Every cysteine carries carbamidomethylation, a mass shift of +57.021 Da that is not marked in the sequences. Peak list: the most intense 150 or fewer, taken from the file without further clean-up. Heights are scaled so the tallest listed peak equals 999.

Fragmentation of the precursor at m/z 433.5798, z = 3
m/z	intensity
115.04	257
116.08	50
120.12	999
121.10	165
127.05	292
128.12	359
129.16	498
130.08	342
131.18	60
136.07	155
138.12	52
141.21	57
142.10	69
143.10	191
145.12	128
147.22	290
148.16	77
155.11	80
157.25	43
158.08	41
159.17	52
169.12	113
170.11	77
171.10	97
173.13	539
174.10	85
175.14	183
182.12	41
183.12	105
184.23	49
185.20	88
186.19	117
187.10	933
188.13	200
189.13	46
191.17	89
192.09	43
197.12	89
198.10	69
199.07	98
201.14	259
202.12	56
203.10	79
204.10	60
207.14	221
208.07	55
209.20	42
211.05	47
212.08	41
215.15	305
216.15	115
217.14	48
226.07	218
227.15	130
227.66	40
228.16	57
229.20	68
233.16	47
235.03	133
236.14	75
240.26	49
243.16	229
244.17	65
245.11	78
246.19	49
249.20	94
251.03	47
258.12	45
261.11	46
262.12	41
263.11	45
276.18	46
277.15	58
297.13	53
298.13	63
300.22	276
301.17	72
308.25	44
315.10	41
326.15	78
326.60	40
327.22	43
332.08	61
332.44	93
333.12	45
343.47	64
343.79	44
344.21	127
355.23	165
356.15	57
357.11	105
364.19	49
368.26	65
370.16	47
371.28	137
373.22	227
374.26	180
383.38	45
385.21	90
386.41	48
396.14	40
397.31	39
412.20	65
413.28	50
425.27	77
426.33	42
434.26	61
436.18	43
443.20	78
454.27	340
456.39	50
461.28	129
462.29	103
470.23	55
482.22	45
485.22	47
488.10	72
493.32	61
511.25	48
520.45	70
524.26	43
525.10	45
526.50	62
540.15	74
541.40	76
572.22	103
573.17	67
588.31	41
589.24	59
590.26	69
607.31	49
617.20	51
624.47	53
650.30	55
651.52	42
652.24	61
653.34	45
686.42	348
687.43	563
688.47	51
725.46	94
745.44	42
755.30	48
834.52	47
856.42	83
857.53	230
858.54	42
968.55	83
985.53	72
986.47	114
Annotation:
147.22  y1
332.44  y3
461.28  y4
686.42  y6
856.42  y8
985.53  y9
201.14  b2
129.16  y1-H2O
183.12  b2-H2O
173.13  a2
Putative IDs: {"VTLEGLPQEGKK": 0.99}
PTMs: none | Molecular formula: C57H99N15O19 | Share of listed intensity explained: 14% | Bonds covered: 7 of 11 | Taxon: Prymnesium parvum | Residues the ladder does not order: V1-T2, G5-L6, P7-Q8, G10-K11

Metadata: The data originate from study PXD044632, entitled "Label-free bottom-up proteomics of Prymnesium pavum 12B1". Organism: Prymnesium parvum. Conditions of this sample: strain: 12B1; material: lyophilized cell pellet; extract: tryptic peptides (urea/SDS lysate). Digestion protease: trypsin. Instrument used: Orbitrap Fusion. Fragmentation used: HCD. Fragment tolerance: 0.5 m/z.